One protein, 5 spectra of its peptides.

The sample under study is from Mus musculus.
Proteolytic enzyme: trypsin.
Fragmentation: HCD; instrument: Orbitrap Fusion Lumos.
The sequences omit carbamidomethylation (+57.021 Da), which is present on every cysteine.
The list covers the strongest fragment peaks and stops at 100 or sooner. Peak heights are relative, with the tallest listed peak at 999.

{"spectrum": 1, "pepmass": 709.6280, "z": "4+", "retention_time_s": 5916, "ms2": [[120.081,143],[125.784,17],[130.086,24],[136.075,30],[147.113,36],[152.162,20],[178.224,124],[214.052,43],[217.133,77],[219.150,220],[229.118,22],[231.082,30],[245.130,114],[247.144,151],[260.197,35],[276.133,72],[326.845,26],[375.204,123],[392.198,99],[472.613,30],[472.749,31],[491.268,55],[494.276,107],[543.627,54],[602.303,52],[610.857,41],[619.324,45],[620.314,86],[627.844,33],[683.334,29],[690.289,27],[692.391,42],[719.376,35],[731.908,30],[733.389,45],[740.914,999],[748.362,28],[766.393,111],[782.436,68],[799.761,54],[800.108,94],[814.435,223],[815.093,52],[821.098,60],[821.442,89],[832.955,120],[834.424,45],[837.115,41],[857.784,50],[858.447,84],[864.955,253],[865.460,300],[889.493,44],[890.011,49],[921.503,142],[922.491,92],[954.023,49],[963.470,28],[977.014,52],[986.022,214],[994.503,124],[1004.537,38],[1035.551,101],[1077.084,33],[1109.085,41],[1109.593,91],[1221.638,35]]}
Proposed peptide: VFQPFFVELTM[Oxidation]PYSVIRGEAFTLK (0.99)
Explained peaks:
- y1 +K, 147.113
- y2 +L, 260.197
- y11^2+, 610.857
- y12^2+ +Y, 692.391
- y13^2+ +P, 740.914
- y13^3+, 494.276
- y14^2+ +M[Oxidation], 814.435
- y15^2+ +T, 864.955
- y17^2+ +EL, 986.022
- y18^2+ +V, 1035.551
- y19^2+ +F, 1109.085
- y21^3+ +PF, 821.098
- b2 +VF, 247.144
- b3 +Q, 375.204
- b5 +PF, 619.324
- b6 +F, 766.393
- b7 +V, 865.460
- b8 +E, 994.503
- y1-NH3, 130.086
- y13-H2O^2+, 731.908
- y15-CH4SO^2+, 832.955
- y17-CH4SO^2+, 954.023
- y17-H2O^2+, 977.014
- y19-CH4SO^2+, 1077.084
- b5-NH3, 602.303
- a2, 219.150
- int. PF-CO, 217.133
- int. VE, 229.118
- int. PF, 245.130
- int. FQ, 276.133
- int. PFF, 392.198
- int. PFFV, 491.268
- int. PFFVEL, 733.389
- immonium F, 120.081
- immonium Y, 136.075
- y19^2+ iso1, 1109.593

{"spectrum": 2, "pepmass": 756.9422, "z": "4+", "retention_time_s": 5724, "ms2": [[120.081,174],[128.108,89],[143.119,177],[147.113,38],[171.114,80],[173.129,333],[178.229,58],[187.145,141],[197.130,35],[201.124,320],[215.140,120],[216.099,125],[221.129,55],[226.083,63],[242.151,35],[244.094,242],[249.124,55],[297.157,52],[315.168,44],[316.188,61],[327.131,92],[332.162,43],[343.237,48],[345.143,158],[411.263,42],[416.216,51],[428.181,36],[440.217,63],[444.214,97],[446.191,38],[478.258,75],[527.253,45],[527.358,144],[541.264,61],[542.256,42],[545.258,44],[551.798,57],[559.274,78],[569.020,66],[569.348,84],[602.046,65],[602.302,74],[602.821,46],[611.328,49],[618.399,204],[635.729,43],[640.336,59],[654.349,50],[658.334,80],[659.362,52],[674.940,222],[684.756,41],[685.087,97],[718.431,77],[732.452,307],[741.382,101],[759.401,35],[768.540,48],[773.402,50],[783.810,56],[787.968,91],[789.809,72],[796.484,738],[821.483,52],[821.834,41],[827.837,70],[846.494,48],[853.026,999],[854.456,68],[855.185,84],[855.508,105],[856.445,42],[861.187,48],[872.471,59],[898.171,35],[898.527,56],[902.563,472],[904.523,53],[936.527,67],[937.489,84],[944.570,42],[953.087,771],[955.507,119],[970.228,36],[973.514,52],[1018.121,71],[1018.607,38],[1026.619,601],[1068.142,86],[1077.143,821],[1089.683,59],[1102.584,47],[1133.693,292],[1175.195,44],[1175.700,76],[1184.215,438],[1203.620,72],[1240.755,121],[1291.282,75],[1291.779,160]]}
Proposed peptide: VTNETLTLTFTVLQDIPVRDLKPAIVK (0.99)
Explained peaks:
- y1 +K, 147.113
- y5, 527.358
- y7 +LK, 768.540
- y11^2+, 618.399
- y12^2+ +I, 674.940
- y13^2+ +D, 732.452
- y14^2+ +Q, 796.484
- y15^2+ +L, 853.026
- y15^3+, 569.020
- y16^2+ +V, 902.563
- y16^3+, 602.046
- y17^2+ +T, 953.087
- y17^3+, 635.729
- y18^2+ +F, 1026.619
- y18^3+, 684.756
- y19^2+ +T, 1077.143
- y19^3+, 718.431
- y20^2+ +L, 1133.693
- y21^2+ +T, 1184.215
- y21^3+, 789.809
- y22^2+ +L, 1240.755
- y23^2+ +T, 1291.282
- y23^3+, 861.187
- b2 +VT, 201.124
- b3 +N, 315.168
- b4 +E, 444.214
- b5 +T, 545.258
- b6 +L, 658.334
- b7 +T, 759.401
- b8 +L, 872.471
- b9 +T, 973.514
- y14-NH3^2+, 787.968
- y17-NH3^2+, 944.570
- y18-NH3^2+, 1018.121
- y19-H2O^2+, 1068.142
- y21-H2O^2+, 1175.195
- y21-NH3^2+, 1175.700
- b3-H2O, 297.157
- b5-H2O, 527.253
- b6-H2O, 640.336
- b7-H2O, 741.382
- b8-H2O, 854.456
- b9-H2O, 955.507
- b10-H2O, 1102.584
- b11-H2O, 1203.620
- a2, 173.129
- a4, 416.216
- int. TL-CO, 187.145
- int. PV, 197.130
- int. TL, 215.140
- int. TN, 216.099
- int. TF-CO, 221.129
- int. NE-H2O, 226.083
- int. LQ, 242.151
- int. NE, 244.094
- int. TF, 249.124
- int. TLT, 316.188
- int. TNE-H2O, 327.131
- int. TNE, 345.143
- int. TNET, 446.191
- immonium F, 120.081
- y18^3+ iso1, 685.087
- y23^2+ iso1, 1291.779

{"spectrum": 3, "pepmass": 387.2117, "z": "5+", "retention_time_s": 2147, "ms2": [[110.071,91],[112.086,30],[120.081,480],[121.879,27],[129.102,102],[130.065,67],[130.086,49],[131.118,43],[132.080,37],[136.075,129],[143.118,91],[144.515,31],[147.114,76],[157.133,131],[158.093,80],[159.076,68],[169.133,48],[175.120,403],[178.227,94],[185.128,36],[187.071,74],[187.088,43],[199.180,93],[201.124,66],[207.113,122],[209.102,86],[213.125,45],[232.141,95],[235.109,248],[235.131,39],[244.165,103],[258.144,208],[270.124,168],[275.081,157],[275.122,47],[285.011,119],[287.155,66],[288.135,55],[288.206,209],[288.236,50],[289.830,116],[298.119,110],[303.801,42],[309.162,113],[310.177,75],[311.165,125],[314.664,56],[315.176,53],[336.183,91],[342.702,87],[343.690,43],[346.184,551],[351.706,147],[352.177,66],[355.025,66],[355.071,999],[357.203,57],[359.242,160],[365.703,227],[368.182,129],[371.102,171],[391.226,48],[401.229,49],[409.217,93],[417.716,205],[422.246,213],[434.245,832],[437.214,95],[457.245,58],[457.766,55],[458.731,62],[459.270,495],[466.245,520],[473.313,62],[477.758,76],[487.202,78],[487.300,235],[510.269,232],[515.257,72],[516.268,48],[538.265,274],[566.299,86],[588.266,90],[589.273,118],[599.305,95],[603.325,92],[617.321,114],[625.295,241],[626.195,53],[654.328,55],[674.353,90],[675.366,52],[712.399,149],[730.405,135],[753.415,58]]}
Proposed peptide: IQHHTLLASPVRAEM[Oxidation]GR (0.99)
Explained peaks:
- y1 +R, 175.120
- y2 +G, 232.141
- y6^2+, 368.182
- y7^2+ +V, 417.716
- y8^2+ +P, 466.245
- y8^3+, 311.165
- b4, 516.268
- b5 +T, 617.321
- b5^2+, 309.162
- b6 +L, 730.405
- b6^2+, 365.703
- b7^2+ +L, 422.246
- b8^2+ +A, 457.766
- y1-NH3, 158.093
- y3-CH4SO, 315.176
- y5-CH4SO, 515.257
- y6-CH4SO^2+, 336.183
- y8-CH4SO^2+, 434.245
- b5-H2O, 599.305
- immonium H, 110.071
- immonium R-NH3, 112.086

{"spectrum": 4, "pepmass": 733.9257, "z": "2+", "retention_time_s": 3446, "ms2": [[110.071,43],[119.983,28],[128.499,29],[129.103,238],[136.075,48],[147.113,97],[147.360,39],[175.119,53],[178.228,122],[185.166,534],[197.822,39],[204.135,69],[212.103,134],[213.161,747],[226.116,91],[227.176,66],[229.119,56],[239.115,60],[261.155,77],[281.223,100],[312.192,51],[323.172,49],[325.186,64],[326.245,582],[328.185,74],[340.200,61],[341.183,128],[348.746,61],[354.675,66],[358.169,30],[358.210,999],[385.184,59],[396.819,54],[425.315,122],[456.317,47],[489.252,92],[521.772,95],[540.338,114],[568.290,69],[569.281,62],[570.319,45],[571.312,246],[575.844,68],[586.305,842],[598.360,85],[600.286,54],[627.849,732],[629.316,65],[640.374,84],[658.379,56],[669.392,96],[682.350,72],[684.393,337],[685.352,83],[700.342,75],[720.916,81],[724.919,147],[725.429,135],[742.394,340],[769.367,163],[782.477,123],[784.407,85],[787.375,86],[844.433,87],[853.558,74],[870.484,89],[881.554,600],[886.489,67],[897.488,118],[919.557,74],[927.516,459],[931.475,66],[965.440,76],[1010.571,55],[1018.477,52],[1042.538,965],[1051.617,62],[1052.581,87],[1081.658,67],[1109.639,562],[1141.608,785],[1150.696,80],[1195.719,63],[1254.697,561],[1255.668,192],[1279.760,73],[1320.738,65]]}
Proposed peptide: VLLVDGKGVPMPNK (0.99)
Explained peaks:
- y1 +K, 147.113
- y2 +N, 261.155
- y3 +P, 358.210
- y4 +M, 489.252
- y5 +P, 586.305
- y7 +GV, 742.394
- y8 +K, 870.484
- y9 +G, 927.516
- y10 +D, 1042.538
- y10^2+, 521.772
- y11 +V, 1141.608
- y11^2+, 571.312
- y12 +L, 1254.697
- y12^2+, 627.849
- y13^2+ +L, 684.393
- b2 +VL, 213.161
- b3 +L, 326.245
- b4 +V, 425.315
- b5 +D, 540.338
- b8 +GKG, 782.477
- b9 +V, 881.554
- b11 +PM, 1109.639
- b13 +PN, 1320.738
- y1-H2O, 129.103
- y3-H2O, 340.200
- y3-NH3, 341.183
- y5-NH3, 569.281
- a2, 185.166
- a9, 853.558
- p-H2O^2+, 724.919
- int. PN, 212.103
- int. LL, 227.176
- int. LVD, 328.185

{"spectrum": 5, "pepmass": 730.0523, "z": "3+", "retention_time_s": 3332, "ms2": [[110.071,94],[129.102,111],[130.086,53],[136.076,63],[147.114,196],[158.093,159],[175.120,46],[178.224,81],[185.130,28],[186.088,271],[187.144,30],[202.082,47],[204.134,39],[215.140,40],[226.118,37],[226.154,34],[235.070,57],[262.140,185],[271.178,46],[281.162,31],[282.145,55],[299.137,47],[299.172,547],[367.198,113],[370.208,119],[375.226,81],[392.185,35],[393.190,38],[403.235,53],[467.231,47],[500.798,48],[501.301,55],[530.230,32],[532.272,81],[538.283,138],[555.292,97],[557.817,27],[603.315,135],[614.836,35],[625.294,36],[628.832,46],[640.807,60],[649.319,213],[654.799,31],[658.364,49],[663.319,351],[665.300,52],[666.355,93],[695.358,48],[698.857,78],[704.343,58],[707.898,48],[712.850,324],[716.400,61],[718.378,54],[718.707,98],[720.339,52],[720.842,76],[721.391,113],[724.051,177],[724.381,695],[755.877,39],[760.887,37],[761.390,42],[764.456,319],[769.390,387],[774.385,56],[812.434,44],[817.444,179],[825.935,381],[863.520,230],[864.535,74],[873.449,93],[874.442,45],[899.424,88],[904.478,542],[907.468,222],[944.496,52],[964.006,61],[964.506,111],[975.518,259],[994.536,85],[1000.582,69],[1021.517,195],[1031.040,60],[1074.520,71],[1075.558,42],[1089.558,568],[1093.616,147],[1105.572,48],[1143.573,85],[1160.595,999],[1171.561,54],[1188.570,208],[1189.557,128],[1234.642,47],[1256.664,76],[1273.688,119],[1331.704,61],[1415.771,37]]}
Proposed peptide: SNVSRTEVSNNHVLIYLDK (0.99)
Explained peaks:
- y1 +K, 147.114
- y2 +D, 262.140
- y3 +L, 375.226
- y4 +Y, 538.283
- y6 +LI, 764.456
- y7 +V, 863.520
- y8 +H, 1000.582
- y8^2+, 500.798
- y9^2+ +N, 557.817
- y10^2+ +N, 614.836
- y11^2+ +S, 658.364
- y12^2+ +V, 707.898
- y16^2+, 944.496
- b2 +SN, 202.082
- b7, 774.385
- b8 +V, 873.449
- b10 +SN, 1074.520
- b11 +N, 1188.570
- b12^2+ +H, 663.319
- b13^2+ +V, 712.850
- b14^2+ +L, 769.390
- b15^2+ +I, 825.935
- b16^2+ +Y, 907.468
- b17^2+ +L, 964.006
- b18^2+ +D, 1021.517
- y1-H2O, 129.102
- y1-NH3, 130.086
- b12-NH3^2+, 654.799
- b13-NH3^2+, 704.343
- b14-NH3^2+, 760.887
- p-H2O^3+, 724.051
- p-NH3^3+, 724.381
- int. YLD, 392.185
- immonium H, 110.071
- immonium Y, 136.076
- y8^2+ iso1, 501.301
- b14-NH3^2+ iso1, 761.390
- b17^2+ iso1, 964.506
Likely also present: NAIANASTLAEVER (2+), giving y1 175.120, b2 186.088, b3 299.172, b4 370.208, y4 532.272, b6 555.292, y5 603.315, y6 716.400, y7 817.444, y8 904.478, y9 975.518, y10 1089.558, y11 1160.595

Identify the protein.
Alpha-2-macroglobulin (A2M, Q7SIH1, Bos taurus).